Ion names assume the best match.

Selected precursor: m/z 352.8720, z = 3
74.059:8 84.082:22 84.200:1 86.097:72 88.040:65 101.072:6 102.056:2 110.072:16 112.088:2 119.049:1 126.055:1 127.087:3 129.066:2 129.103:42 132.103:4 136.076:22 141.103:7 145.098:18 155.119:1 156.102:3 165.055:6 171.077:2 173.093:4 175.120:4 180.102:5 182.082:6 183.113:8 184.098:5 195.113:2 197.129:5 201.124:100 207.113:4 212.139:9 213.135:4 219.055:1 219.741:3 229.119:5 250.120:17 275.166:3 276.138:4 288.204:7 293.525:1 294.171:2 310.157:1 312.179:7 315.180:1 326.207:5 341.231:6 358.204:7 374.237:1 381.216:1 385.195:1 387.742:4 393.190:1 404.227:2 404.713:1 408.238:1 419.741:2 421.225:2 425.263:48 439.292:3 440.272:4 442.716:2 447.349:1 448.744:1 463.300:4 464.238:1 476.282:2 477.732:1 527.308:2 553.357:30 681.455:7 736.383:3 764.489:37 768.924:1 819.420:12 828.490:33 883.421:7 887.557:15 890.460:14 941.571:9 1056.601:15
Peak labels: y1 = 132.103, y2 = 288.204, y3 = 425.263, y3^2+ = 213.135, y4 = 553.357, y5 = 681.455, y5^2+ = 341.231, y6 = 828.490, y7 = 941.571, b2 = 229.119, y3-NH3 = 408.238, y6-CH4SO = 764.489, a1 = 88.040, a2 = 201.124, precursor = 1056.601, internal-M[+15.9949]K = 276.138, internal-HR = 294.171, immonium K-NH3 = 84.082, immonium L/I = 86.097, immonium H = 110.072, immonium R-NH3 = 112.088
Peptide: DLM[+15.9949]KKHRI, probability 99%
Formula: C45H81N15O12S; Precursor error: +3.0 ppm; Bond coverage: 7 of 7; From protein: Contactin-associated protein 1 (CNTNAP1, P78357); Protein positions: 75-82

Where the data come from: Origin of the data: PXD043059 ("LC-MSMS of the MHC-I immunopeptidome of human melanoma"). Sample species: Homo sapiens. Conditions of this sample: extract: MHC class I immunoprecipitated peptides. Take into account that no protease digestion was applied to these peptides. Run on orbitrap.